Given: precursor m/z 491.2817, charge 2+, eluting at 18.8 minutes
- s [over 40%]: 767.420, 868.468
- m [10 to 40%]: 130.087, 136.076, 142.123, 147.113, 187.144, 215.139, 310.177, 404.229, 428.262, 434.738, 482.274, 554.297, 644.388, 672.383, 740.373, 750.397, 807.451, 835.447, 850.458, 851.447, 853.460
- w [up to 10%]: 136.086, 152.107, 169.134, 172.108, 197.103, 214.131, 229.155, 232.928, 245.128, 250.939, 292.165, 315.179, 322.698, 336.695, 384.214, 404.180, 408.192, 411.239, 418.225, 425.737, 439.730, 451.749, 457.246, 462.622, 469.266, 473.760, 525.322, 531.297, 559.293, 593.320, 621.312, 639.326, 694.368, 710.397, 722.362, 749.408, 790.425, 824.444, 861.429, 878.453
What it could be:
#1 LTGRPFYK, secure
Modified residues: none; Molecular formula: C47H72N12O11; Matched intensity: 80%; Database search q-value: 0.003; Protein's organism: Homo sapiens; Precursor neutral mass: 980.549 Da; Termini: one end was not made by the enzyme; Order taken from the database: none
Fragment ions:
y7 868.468
y6 767.420
b7 835.447
y1 147.113
a7 807.451
b6 672.383
a2 187.144
y1-NH3 130.087
y7(2+) 434.738
immonium Y 136.076
y2 310.177
a6 644.388
b2 215.139
y6-NH3 750.397
b4 428.262
y7-NH3 851.447
y7-H2O 850.458
parent-H2O(2+) 482.274
y4 554.297
internal TGR 315.179
y6(2+) 384.214
y2-H2O 292.165
internal PF 245.128
b7(2+) 418.225
b6(2+) 336.695
internal PFY 408.192
internal GR 214.131
y3 457.246
y5 710.397
y7-H2O(2+) 425.737
b4-NH3 411.239

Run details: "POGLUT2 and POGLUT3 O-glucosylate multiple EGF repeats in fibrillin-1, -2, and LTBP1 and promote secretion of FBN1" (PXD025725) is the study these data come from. This one is from Homo sapiens. Sample details: strain: HEK293T; material: recombinant protein purified from conditioned medium; genotype: wild type; protein: FBN2 N-terminal fragment. Digestion: trypsin. Instrument and fragmentation method: Q Exactive, HCD.